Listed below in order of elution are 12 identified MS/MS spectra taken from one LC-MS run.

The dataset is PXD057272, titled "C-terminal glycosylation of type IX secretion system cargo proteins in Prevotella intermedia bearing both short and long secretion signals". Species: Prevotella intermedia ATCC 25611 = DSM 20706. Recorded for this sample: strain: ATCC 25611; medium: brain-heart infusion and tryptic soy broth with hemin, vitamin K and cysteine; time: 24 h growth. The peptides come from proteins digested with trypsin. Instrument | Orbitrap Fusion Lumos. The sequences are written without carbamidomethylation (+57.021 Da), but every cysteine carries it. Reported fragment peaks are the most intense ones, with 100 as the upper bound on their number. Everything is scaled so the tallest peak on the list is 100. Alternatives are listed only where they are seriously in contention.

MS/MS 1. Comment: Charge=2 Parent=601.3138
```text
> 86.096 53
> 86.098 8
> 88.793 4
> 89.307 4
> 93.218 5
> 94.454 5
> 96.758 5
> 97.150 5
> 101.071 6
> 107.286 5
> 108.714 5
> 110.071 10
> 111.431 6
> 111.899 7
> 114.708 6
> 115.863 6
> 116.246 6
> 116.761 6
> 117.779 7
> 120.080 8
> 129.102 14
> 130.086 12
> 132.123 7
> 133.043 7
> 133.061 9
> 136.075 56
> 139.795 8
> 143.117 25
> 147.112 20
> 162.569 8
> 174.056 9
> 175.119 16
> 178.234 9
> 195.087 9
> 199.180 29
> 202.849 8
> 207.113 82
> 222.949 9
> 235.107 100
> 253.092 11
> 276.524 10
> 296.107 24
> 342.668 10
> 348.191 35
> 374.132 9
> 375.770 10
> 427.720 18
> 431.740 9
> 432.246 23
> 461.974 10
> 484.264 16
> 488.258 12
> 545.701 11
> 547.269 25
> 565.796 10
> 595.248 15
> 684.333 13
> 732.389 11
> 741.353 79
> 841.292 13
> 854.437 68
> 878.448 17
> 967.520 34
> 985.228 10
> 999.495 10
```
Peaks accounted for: 86.096: immonium L/I, 110.071: immonium H, 129.102: y1-H2O, 130.086: y1-NH3, 136.075: immonium Y, 147.112: y1, 195.087: internal GH, 207.113: a2, 235.107: b2, 253.092: internal HD, 342.668: y6++, 348.191: b3, 427.720: y8++, 432.246: y4, 484.264: y9++, 547.269: y5, 565.796: y10++, 684.333: y6, 741.353: y7, 854.437: y8, 967.520: y9
Suggested sequence: AYIIGHDGLDK - 0.99
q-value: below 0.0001

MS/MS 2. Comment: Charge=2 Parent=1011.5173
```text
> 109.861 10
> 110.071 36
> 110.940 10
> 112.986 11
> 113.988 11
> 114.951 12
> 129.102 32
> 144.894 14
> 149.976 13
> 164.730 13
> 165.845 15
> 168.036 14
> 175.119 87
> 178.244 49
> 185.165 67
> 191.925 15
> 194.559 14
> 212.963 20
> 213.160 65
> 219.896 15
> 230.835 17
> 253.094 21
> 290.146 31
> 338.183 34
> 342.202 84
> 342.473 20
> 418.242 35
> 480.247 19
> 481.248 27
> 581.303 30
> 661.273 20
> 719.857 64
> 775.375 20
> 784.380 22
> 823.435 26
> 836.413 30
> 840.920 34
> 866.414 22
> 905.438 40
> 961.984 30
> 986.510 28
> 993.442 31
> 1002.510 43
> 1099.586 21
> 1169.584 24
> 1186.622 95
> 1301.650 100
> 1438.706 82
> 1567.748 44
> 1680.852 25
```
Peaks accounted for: 110.071: immonium H, 175.119: y1, 185.165: a2, 213.160: b2, 253.094: internal HD, 290.146: y2, 342.202: b3, 418.242: y3, 581.303: y4, 719.857: y11++, 775.375: y12-H2O++, 784.380: y12++, 823.435: y6, 836.413: b7, 840.920: y13++, 905.438: y14++, 961.984: y15++, 986.510: y7, 1002.510: precursor-H2O++, 1099.586: y8, 1169.584: y9-NH3, 1186.622: y9, 1301.650: y10, 1438.706: y11, 1567.748: y12
Suggested sequence: VLELEHDSLYNKYKDR - 0.99
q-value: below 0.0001

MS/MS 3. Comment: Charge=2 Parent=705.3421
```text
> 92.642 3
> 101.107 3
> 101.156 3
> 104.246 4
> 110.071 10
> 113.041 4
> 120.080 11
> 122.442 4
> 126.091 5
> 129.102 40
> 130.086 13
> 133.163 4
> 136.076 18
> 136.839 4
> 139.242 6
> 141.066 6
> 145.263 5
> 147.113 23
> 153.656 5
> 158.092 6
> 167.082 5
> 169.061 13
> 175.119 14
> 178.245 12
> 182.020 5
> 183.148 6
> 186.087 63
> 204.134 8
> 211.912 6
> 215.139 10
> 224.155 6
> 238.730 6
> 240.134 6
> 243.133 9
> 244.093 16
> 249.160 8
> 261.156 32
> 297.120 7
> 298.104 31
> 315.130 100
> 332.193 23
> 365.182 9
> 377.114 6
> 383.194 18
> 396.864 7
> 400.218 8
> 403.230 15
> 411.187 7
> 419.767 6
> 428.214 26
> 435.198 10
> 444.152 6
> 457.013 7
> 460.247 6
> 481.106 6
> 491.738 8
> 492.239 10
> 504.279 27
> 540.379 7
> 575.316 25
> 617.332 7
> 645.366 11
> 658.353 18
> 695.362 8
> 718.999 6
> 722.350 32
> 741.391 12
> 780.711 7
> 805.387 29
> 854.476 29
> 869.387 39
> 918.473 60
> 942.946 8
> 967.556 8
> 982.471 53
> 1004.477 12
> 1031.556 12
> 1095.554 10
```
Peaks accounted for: 101.107: immonium K, 129.102: y1-H2O, 130.086: y1-NH3, 147.113: y1, 158.092: a2, 169.061: b2-NH3, 186.087: b2, 204.134: y2, 215.139: internal EI-CO, 243.133: internal EI, 244.093: internal NE, 261.156: y3, 297.120: b3-H2O, 298.104: b3-NH3, 315.130: b3, 332.193: y4, 400.218: a4, 403.230: y5, 411.187: b4-NH3, 428.214: b4, 435.198: y9++, 491.738: y10++, 492.239: y10++ M+1, 504.279: y6, 575.316: y7, 658.353: y8-CH4SO, 722.350: y8, 805.387: y9-CH4SO, 869.387: y9, 918.473: y10-CH4SO, 982.471: y10, 1031.556: y11-CH4SO, 1095.554: y11
Suggested sequence: ANEILM(ox)M(ox)ATAAGGK - 0.99
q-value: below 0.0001

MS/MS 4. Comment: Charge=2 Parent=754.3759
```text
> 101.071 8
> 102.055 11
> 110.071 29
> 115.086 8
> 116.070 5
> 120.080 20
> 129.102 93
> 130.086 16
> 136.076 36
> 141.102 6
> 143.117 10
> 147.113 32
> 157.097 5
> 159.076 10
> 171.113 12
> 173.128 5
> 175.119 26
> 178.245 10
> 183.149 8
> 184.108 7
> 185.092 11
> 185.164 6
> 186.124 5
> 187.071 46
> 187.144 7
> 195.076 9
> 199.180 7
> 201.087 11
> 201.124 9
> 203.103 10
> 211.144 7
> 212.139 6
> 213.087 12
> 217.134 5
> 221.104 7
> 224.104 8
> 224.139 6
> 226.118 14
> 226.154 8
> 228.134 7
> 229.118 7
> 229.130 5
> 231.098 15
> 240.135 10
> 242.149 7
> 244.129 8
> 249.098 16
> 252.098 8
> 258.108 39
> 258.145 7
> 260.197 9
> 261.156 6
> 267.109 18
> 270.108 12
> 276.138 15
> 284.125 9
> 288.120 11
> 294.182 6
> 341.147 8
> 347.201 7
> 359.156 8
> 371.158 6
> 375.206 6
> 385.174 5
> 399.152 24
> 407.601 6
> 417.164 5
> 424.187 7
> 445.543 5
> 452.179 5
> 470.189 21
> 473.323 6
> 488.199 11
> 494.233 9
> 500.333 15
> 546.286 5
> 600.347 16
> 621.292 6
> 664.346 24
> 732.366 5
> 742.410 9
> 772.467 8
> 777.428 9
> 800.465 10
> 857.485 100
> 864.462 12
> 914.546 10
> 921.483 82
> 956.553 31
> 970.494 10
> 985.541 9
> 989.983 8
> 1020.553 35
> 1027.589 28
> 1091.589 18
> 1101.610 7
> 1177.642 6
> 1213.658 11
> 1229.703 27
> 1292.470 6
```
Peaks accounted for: 102.055: a1, 175.119: y1, 203.103: a2, 213.087: b2-H2O, 226.118: internal VGS-H2O, 228.134: internal AVG, 229.130: y2-NH3, 231.098: b2, 240.135: internal GSI-H2O, 244.129: internal VGS, 258.108: internal GEA, 258.145: internal GSI, 270.108: b3-H2O, 288.120: b3, 347.201: y3, 359.156: internal TGEA, 399.152: b4-H2O, 417.164: b4, 470.189: b5-H2O, 488.199: b5, 494.233: y4, 600.347: y6-CH4SO, 664.346: y6, 777.428: y7, 800.465: y8-CH4SO, 857.485: y9-CH4SO, 864.462: y8, 921.483: y9, 956.553: y10-CH4SO, 1020.553: y10, 1027.589: y11-CH4SO, 1091.589: y11, 1213.658: y13-CH4SO
Suggested sequence: ETGEAVGSIGIM(ox)TAR - 0.99
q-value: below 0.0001
Probably mixed in: M(ox)KVLIATEKPFAAAAVEGIRK (3+, m/z 753.77): 147.113: y1, 276.138: b2, 375.206: b3, 473.323: y4, 772.467: y7, 914.546: y9, 1229.703: y12

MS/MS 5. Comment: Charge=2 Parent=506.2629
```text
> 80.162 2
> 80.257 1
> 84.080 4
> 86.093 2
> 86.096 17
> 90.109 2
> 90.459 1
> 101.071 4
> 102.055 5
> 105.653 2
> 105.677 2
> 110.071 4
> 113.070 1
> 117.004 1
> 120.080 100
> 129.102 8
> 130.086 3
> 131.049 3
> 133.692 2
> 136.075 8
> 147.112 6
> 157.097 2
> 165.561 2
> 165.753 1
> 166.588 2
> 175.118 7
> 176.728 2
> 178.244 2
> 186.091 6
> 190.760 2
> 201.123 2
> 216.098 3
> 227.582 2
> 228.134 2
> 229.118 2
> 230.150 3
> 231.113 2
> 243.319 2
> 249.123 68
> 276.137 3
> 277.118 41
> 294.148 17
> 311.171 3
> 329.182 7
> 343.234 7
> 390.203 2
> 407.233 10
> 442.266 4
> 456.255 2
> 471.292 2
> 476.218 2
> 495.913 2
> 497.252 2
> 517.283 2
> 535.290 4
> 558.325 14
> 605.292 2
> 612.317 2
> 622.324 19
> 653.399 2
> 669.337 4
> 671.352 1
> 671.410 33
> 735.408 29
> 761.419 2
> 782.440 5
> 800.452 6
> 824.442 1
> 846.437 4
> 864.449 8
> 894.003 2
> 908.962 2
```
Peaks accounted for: 84.080: immonium K-NH3, 86.096: immonium L/I, 101.071: immonium Q, 102.055: immonium E, 120.080: immonium F, 129.102: y1-H2O, 130.086: y1-NH3, 147.112: y1, 201.123: internal LS, 216.098: internal SQ, 230.150: y2-CH4SO, 249.123: a2, 276.137: y2-H2O, 277.118: b2, 294.148: y2, 311.171: internal LSQ-H2O, 329.182: internal LSQ, 343.234: y3-CH4SO, 390.203: b3, 407.233: y3, 442.266: internal LSQL, 471.292: y4-CH4SO, 476.218: internal SQLM(ox), 517.283: y4-H2O, 535.290: y4, 558.325: y5-CH4SO, 605.292: b5, 622.324: y5, 671.410: y6-CH4SO, 735.408: y6, 800.452: y7-CH4SO, 846.437: y7-H2O, 864.449: y7
Suggested sequence: FELSQLM(ox)K - 0.99
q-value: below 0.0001

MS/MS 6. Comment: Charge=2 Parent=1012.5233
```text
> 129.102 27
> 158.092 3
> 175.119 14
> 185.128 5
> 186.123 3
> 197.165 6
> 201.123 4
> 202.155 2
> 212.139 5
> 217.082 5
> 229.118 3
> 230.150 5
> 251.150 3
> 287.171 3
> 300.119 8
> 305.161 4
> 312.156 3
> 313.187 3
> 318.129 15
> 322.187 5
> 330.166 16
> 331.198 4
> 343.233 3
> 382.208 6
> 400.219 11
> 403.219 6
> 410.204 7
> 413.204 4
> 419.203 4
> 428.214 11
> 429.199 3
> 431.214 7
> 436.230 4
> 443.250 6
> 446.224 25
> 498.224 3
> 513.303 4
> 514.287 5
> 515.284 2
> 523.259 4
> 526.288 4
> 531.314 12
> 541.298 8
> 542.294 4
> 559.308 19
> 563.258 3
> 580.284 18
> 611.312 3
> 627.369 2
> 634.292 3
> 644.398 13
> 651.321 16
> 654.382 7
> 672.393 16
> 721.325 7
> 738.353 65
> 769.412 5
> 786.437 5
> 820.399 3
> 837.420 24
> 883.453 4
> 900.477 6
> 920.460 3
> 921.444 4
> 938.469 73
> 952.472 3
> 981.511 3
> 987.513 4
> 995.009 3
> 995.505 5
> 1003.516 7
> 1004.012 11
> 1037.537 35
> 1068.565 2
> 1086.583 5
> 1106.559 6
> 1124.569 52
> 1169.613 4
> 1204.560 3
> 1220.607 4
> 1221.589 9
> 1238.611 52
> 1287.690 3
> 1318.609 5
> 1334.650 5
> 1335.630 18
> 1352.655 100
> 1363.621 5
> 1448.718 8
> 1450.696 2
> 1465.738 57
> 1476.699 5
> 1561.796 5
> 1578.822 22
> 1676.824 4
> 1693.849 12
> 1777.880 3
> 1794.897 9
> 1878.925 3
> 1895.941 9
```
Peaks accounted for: 158.092: y1-NH3, 175.119: y1, 201.123: internal VT, 202.155: a2, 212.139: b2-H2O, 217.082: internal TD, 229.118: internal DL, 230.150: b2, 300.119: internal TTD-H2O, 305.161: y2-NH3, 312.156: internal TDL-H2O, 313.187: b3-H2O, 318.129: internal TTD, 322.187: y2, 330.166: internal TDL, 331.198: b3, 419.203: y3-NH3, 428.214: b4-H2O, 429.199: b4-NH3, 431.214: internal TTDL, 436.230: y3, 443.250: internal TDLL, 446.224: b4, 523.259: y4, 531.314: a5, 541.298: b5-H2O, 559.308: b5, 563.258: y5-NH3, 580.284: y5, 634.292: y6-NH3, 644.398: a6, 651.321: y6, 654.382: b6-H2O, 672.393: b6, 721.325: y7-NH3, 738.353: y7, 769.412: b7-NH3, 786.437: b7, 820.399: y8-NH3, 837.420: y8, 883.453: b8-NH3, 900.477: b8, 920.460: y9-H2O, 921.444: y9-NH3, 938.469: y9, 987.513: b9, 1003.516: precursor-H2O++, 1004.012: precursor-NH3++, 1037.537: y10, 1068.565: b10-H2O, 1086.583: b10, 1106.559: y11-H2O, 1124.569: y11, 1169.613: b11-H2O, 1220.607: y12-H2O, 1221.589: y12-NH3, 1238.611: y12, 1334.650: y13-H2O, 1335.630: y13-NH3, 1352.655: y13, 1448.718: y14-NH3, 1465.738: y14, 1561.796: y15-NH3, 1578.822: y15, 1676.824: y16-NH3, 1693.849: y16, 1777.880: y17-NH3, 1794.897: y17, 1878.925: y18-NH3, 1895.941: y18
Suggested sequence: KTTDLLNNSVTVSAGSNFR - 0.99
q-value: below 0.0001

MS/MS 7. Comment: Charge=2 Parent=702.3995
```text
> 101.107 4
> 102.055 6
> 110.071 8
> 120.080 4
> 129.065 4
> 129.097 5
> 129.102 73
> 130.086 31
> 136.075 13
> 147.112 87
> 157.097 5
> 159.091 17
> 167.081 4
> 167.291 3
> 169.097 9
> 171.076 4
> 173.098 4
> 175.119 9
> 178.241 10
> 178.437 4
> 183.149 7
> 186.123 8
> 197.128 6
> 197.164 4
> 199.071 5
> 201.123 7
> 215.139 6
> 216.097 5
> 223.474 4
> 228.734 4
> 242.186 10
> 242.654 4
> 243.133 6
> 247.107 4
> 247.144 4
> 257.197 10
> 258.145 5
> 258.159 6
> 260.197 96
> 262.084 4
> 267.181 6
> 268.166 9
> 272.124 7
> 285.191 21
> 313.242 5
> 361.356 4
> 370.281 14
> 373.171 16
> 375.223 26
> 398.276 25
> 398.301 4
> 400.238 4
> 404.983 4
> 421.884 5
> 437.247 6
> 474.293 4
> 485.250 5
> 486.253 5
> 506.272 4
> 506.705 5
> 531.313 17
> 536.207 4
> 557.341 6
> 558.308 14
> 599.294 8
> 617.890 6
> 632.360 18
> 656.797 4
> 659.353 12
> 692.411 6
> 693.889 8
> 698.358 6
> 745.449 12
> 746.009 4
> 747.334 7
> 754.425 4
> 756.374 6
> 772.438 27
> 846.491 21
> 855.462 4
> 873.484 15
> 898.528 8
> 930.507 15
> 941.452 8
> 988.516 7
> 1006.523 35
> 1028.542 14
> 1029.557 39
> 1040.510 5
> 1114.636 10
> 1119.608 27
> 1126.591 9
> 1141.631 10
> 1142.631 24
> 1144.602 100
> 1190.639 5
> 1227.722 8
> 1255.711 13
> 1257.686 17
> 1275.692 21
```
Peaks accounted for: 101.107: a1, 129.102: y1-H2O, 130.086: y1-NH3, 147.112: y1, 157.097: internal GV, 169.097: b2-NH3, 186.123: b2, 197.128: internal TI-H2O, 215.139: internal TI, 242.186: y2-H2O, 257.197: a3, 258.145: internal TGV, 260.197: y2, 262.084: internal CT, 267.181: b3-H2O, 268.166: b3-NH3, 272.124: internal GVD, 285.191: b3, 370.281: a4, 373.171: internal TGVD, 375.223: y3, 398.276: b4, 437.247: b8++, 474.293: y4, 531.313: y5, 558.308: b5, 632.360: y6, 659.353: b6, 693.889: precursor-NH3++, 745.449: y7, 754.425: b7-H2O, 772.438: b7, 846.491: y8, 873.484: b8, 930.507: b9, 988.516: y9-H2O, 1006.523: y9, 1119.608: y10, 1126.591: b11-H2O, 1144.602: b11, 1257.686: b12, 1275.692: y12
Suggested sequence: KGVLCTITGVDIK - 0.99
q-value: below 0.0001
Probably mixed in: ESNELHDKLVENVNYFR (3+, m/z 702.68): 175.119: y1, 485.250: y3, 599.294: y4, 698.358: y5, 941.452: y7, 1040.510: y8

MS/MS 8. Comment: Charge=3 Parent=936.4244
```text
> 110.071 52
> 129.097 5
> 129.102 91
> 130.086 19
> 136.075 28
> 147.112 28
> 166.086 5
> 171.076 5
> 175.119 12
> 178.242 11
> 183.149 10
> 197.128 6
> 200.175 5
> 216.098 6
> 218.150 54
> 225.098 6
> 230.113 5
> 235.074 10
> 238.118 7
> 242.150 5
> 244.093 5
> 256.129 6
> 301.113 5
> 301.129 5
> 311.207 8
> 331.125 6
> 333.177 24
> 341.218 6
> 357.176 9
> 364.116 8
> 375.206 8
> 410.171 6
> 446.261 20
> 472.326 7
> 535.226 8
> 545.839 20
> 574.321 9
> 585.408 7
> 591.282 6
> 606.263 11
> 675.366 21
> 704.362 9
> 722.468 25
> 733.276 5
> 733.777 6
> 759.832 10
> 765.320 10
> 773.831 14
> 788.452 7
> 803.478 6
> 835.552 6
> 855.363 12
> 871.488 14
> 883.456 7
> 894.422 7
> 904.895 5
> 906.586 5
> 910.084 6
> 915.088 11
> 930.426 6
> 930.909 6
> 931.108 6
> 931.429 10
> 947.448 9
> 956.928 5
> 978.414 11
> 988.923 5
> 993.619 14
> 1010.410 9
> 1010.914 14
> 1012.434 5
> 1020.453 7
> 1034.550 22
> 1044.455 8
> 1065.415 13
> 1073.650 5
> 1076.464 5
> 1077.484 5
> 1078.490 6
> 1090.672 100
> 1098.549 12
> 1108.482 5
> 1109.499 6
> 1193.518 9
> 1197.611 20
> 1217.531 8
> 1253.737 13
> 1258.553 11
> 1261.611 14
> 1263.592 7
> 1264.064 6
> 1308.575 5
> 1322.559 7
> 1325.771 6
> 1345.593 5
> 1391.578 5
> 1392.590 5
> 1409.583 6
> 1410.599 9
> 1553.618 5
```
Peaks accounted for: 110.071: immonium H, 129.102: y1-H2O, 130.086: y1-NH3, 136.075: immonium Y, 147.112: y1, 200.175: a2, 218.150: y2, 311.207: b3-CH4SO, 333.177: y3, 357.176: internal LQD, 364.116: internal M(ox)SE, 375.206: b3, 446.261: y4, 574.321: y5, 591.282: b5, 675.366: y6, 704.362: b6, 765.320: b13-NH3++, 773.831: b13++, 788.452: y7, 855.363: b14++, 871.488: y8-CH4SO, 883.456: b8-CH4SO, 915.088: precursor-CH4SO+++, 930.426: precursor-H2O+++, 930.909: y15++, 947.448: b8, 1010.410: b16++, 1010.914: b16++ M+1, 1034.550: y9-CH4SO, 1078.490: b9, 1098.549: y9, 1193.518: b10, 1197.611: y10-CH4SO, 1258.553: b11-CH4SO, 1261.611: y10, 1322.559: b11, 1345.593: b12-CH4SO, 1391.578: b12-H2O, 1392.590: b12-H2O M+1, 1409.583: b12
Suggested sequence: KVM(ox)SELQDMDESHYYM(ox)ITQLDAK - 0.99
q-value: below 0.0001

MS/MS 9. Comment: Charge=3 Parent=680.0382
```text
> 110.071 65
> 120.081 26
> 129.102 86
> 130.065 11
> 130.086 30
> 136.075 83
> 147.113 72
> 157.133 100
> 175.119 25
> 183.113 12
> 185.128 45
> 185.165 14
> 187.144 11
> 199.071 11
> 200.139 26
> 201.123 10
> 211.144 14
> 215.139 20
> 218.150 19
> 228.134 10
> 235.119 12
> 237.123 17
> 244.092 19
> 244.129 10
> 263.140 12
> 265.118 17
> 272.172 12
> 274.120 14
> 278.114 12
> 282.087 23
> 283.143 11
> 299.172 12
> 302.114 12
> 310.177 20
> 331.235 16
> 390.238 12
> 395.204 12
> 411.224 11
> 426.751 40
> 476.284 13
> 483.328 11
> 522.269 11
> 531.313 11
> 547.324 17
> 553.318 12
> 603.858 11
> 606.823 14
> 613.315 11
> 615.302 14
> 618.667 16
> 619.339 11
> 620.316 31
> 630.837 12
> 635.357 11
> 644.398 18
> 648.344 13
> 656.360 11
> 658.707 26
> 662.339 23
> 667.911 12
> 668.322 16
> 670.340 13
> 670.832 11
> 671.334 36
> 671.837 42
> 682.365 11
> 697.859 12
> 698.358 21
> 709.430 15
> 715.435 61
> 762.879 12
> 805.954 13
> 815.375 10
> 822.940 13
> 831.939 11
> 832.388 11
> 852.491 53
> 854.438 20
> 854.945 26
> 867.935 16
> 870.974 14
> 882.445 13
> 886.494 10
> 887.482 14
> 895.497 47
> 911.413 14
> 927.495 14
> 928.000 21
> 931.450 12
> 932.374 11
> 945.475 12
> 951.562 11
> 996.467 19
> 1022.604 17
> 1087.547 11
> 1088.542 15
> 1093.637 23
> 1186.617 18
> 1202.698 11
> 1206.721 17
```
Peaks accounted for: 110.071: immonium H, 129.102: y1-H2O, 130.086: y1-NH3, 147.113: y1, 157.133: a2, 185.128: b2, 200.139: y2-H2O, 201.123: y2-NH3, 218.150: y2, 228.134: internal IN, 244.092: internal NE, 299.172: b3, 331.235: y3, 426.751: y8++, 476.284: y9++, 531.313: y5, 547.324: y11++, 603.858: y12++, 618.667: y17+++, 644.398: y6, 656.360: y18+++, 658.707: precursor-CH4SO+++, 662.339: b12++, 667.911: y13++, 697.859: b13++, 715.435: y7, 805.954: y15++, 832.388: b7, 852.491: y8, 854.438: b16++, 854.945: b16++ M+1, 895.497: y17-CH4SO++, 927.495: y17++, 928.000: y17++ M+1, 945.475: b8, 951.562: y9, 1022.604: y10, 1087.547: b10, 1093.637: y11, 1186.617: b11, 1206.721: y12
Suggested sequence: AINEEM(ox)KLAAVHAIAELAK - 0.99
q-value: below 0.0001

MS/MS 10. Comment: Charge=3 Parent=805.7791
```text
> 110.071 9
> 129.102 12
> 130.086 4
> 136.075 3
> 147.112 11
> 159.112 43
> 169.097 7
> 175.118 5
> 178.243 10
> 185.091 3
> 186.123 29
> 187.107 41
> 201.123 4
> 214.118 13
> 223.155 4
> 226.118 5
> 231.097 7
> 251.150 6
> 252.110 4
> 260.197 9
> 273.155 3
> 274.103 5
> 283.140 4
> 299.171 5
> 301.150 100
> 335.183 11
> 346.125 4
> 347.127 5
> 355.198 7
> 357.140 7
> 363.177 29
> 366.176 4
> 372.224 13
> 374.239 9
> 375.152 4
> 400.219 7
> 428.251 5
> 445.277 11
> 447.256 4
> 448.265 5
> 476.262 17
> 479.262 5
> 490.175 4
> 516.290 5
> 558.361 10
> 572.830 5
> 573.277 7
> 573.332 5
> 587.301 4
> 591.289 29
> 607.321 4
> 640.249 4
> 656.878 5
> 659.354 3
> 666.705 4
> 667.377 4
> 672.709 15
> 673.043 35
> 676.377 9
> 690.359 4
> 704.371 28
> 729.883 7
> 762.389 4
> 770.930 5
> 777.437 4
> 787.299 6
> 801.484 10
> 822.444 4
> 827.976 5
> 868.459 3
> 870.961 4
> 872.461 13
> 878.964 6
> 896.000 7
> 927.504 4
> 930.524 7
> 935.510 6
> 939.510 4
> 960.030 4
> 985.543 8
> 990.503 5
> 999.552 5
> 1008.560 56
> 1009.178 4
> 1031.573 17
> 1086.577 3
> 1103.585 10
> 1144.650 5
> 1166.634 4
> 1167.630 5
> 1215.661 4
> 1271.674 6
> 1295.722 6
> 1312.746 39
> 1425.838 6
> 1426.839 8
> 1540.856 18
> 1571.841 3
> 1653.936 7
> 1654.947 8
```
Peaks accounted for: 110.071: immonium H, 129.102: y1-H2O, 130.086: y1-NH3, 147.112: y1, 159.112: a2, 169.097: b2-H2O, 186.123: internal VN-CO, 187.107: b2, 214.118: internal VN, 223.155: internal HI-CO, 226.118: internal PGA, 231.097: internal TE, 251.150: internal HI, 260.197: y2, 273.155: a3, 283.140: b3-H2O, 299.171: internal IAN, 301.150: b3, 363.177: internal PGAH, 366.176: internal HID, 372.224: a4, 374.239: y3, 400.219: b4, 428.251: y4-NH3, 445.277: y4, 476.262: internal PGAHI, 479.262: b5-H2O, 516.290: y9++, 558.361: y5, 572.830: y10++, 573.332: y10++ M+1, 591.289: internal PGAHID, 607.321: b7-H2O, 656.878: y12++, 762.389: b8, 770.930: y14++, 801.484: y7, 896.000: y16++, 930.524: y8, 960.030: y18++, 990.503: b10, 999.552: y19-H2O++, 1008.560: y19++, 1031.573: y9, 1103.585: b11, 1144.650: y10, 1271.674: b13, 1295.722: y12-NH3, 1312.746: y12, 1425.838: y13, 1426.839: y13 M+1, 1540.856: y14, 1653.936: y15, 1654.947: y15 M+1
Suggested sequence: SVNVPGAHIDLPALTEKDIANIK - 0.99
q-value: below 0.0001

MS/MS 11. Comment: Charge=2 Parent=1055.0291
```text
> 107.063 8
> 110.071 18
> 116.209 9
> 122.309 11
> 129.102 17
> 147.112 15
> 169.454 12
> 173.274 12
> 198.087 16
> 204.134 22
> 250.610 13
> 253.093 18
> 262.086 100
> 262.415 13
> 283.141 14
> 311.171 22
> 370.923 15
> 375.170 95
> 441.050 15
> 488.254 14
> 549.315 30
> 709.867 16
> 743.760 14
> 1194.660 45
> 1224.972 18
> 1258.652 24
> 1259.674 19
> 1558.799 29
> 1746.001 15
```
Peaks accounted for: 110.071: immonium H, 129.102: y1-H2O, 147.112: y1, 198.087: b2-CH4SO, 204.134: y2, 262.086: b2, 311.171: b3-CH4SO, 375.170: b3, 488.254: b4, 1194.660: y11-CH4SO, 1258.652: y11
Suggested sequence: M(ox)NLITFDPVHM(ox)GYIQLGK - 0.90
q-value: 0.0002

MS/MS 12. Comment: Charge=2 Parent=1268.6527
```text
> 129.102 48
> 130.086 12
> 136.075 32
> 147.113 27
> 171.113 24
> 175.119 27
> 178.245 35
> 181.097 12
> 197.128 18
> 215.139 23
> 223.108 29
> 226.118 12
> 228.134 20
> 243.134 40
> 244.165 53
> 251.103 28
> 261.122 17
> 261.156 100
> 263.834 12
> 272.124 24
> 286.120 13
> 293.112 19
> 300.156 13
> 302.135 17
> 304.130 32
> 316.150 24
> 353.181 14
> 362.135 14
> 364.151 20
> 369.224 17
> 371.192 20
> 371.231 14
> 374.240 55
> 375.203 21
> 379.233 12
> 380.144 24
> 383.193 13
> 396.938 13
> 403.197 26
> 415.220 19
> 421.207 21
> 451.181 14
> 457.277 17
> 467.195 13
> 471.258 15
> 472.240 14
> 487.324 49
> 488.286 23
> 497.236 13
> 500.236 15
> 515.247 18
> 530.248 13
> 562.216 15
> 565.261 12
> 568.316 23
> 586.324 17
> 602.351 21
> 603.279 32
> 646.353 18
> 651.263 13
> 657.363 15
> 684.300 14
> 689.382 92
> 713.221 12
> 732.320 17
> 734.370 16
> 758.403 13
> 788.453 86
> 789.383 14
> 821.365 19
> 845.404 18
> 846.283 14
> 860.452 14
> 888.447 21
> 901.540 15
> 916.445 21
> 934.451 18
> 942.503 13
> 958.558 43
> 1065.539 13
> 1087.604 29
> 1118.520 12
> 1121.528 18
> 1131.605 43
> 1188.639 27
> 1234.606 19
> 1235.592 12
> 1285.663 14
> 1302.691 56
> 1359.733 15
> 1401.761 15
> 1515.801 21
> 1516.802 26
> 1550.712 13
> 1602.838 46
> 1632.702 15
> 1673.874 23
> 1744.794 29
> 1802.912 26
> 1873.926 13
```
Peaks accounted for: 129.102: y1-H2O, 130.086: y1-NH3, 136.075: immonium Y, 147.113: y1, 171.113: b2, 223.108: internal SY-CO, 228.134: internal IN, 251.103: internal SY, 261.156: y2, 272.124: internal AEA, 293.112: internal YE, 300.156: internal EGI, 302.135: internal VSD, 316.150: internal SDI, 362.135: internal SYE-H2O, 364.151: internal YEA, 371.231: b4, 374.240: y3, 380.144: internal SYE, 415.220: internal IVSD, 421.207: internal GLSY, 451.181: internal SYEA, 487.324: y4, 602.351: y5, 689.382: y6, 734.370: b7, 758.403: y14++, 788.453: y7, 845.404: b8-H2O, 901.540: y8, 916.445: b9-H2O, 934.451: b9, 958.558: y9, 1087.604: y10, 1188.639: y11, 1234.606: b12, 1285.663: y12-NH3, 1302.691: y12, 1401.761: y13, 1515.801: y14, 1516.802: y14 M+1, 1602.838: y15, 1673.874: y16, 1802.912: y17
Suggested sequence: IGLSYEAEASNVNTEGIVSDIINK - 0.90
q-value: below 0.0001